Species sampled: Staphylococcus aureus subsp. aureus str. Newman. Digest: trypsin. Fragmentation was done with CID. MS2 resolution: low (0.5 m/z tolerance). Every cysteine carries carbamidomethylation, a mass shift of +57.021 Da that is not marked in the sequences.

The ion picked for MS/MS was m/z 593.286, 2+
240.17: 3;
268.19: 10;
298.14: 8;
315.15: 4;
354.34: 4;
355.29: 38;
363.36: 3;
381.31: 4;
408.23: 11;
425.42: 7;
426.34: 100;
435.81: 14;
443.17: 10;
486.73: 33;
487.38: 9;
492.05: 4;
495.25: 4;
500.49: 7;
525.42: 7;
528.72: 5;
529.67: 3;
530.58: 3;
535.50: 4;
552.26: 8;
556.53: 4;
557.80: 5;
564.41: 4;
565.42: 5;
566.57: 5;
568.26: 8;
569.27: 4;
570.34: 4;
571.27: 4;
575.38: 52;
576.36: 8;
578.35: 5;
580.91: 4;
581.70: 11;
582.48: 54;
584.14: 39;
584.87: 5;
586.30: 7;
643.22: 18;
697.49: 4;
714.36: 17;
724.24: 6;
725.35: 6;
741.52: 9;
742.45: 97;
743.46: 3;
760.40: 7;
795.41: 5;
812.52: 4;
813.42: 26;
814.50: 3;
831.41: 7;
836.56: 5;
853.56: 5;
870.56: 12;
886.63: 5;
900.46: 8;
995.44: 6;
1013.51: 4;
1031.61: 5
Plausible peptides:
1. EGEQCGVASLK[Label:13C(6)15N(2)] (prob. 0.99)
Modifications: a heavy SILAC label on K11 | Monoisotopic mass: 1184.5587 Da | Matched intensity: 61% | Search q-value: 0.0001 | Residues the ladder does not order: E1-E3
Explained peaks: y2 (268.19); b3-H2O (298.14); y3 (355.29); y4-H2O (408.23); y4 (426.34); y8++ (435.81); y5 (525.42); y6-H2O (564.41); y6-NH3 (565.42); y6 (582.48); precursor-H2O++ (584.14); b5-H2O (586.30); b6-H2O (643.22); y7 (742.45); b7 (760.40); b8-H2O (813.42); b8 (831.41); y8-NH3 (853.56); y8 (870.56); b9-H2O (900.46); b10-H2O (1013.51); b10 (1031.61)